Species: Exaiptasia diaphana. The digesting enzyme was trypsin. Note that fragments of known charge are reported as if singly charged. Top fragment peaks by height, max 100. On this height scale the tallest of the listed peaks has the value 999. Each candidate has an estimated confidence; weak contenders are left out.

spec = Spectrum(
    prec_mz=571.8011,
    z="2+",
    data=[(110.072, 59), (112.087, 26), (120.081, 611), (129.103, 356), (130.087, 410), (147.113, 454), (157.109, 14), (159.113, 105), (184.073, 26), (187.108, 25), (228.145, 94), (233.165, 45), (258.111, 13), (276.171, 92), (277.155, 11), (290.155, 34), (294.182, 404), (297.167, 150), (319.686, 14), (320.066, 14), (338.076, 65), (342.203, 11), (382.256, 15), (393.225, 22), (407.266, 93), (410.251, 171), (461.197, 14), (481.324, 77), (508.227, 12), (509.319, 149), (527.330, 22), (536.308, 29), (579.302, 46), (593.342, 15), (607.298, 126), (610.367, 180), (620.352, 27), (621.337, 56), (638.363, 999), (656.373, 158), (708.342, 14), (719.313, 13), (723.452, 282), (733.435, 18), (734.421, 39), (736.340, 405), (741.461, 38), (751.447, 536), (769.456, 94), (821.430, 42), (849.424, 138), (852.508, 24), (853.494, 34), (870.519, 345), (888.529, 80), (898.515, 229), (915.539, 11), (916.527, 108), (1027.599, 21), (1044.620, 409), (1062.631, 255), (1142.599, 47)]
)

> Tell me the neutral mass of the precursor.
Mass (neutral) 1141.588 Da, computed as (m/z − 1.00728) × 2.

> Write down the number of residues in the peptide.
Number of residues: 9.

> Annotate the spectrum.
{"b6-98": 638.363, "immonium F": 120.081, "b7-98": 751.447, "y1": 147.113, "y1-17": 130.087, "b6": 736.340, "y2": 294.182, "y1-18": 129.103, "b8-98": 898.515, "b4-98": 410.251, "b3-98": 297.167, "b5-98": 509.319, "b7": 849.424, "b5": 607.298, "b2": 228.145, "y3": 407.266, "y2-18": 276.171, "prec": 1142.599, "a5": 579.302, "a7": 821.430, "y4": 536.308, "immonium R-17": 112.087, "b6-98^2": 319.686, "a6": 708.342, "b6-17": 719.313, "b4": 508.227, "y2-17": 277.155, "int. LVE": 342.203}

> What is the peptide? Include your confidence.
RAS[+79.9663]LVELFK (0.99)

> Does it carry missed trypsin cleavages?
1 altogether: after R1.

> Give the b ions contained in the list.
b2, b4, b5, b6 and b7.

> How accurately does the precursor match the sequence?
The calculated m/z comes out at 571.8021, for an error of -1.8 ppm.